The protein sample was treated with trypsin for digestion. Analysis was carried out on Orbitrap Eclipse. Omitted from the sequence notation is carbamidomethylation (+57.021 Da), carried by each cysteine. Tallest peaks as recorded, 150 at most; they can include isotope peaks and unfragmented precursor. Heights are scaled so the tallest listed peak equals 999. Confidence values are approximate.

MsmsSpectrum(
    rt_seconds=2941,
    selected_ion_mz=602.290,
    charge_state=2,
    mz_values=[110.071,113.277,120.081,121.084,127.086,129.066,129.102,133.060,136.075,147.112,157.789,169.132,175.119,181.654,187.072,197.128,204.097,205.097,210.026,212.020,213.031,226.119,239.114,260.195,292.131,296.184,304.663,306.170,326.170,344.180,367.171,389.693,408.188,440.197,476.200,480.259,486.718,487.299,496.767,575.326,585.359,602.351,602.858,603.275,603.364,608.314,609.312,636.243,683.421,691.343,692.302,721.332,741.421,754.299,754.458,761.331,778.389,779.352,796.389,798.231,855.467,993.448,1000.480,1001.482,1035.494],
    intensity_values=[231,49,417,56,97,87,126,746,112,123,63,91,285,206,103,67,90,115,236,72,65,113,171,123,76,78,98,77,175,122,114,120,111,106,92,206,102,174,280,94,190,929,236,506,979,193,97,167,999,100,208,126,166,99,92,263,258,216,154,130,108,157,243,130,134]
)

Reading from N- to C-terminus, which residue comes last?
Asparagine, symbol N.

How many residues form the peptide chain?
Its length is 11 residues.

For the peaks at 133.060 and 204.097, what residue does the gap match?
Measured gap 71.037 versus residue mass 71.037: a match to alanine (A).

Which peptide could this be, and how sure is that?
1. HTQLQTSFGAN (prob. 0.99)

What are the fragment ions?
Imm-H	110.071
Imm-F	120.081
Imm-F 13C	121.084
y1	133.060
y2-NH3	187.072
y2	204.097
b2	239.114
int SFG	292.131
b5²⁺	304.663
b3	367.171
b7-H2O²⁺	389.693
y4	408.188
b4	480.259
b5	608.314
b5 13C	609.312
b6-H2O	691.343
b7-H2O	778.389
b7-NH3	779.352
b7	796.389
b9	1000.480
b9 13C	1001.482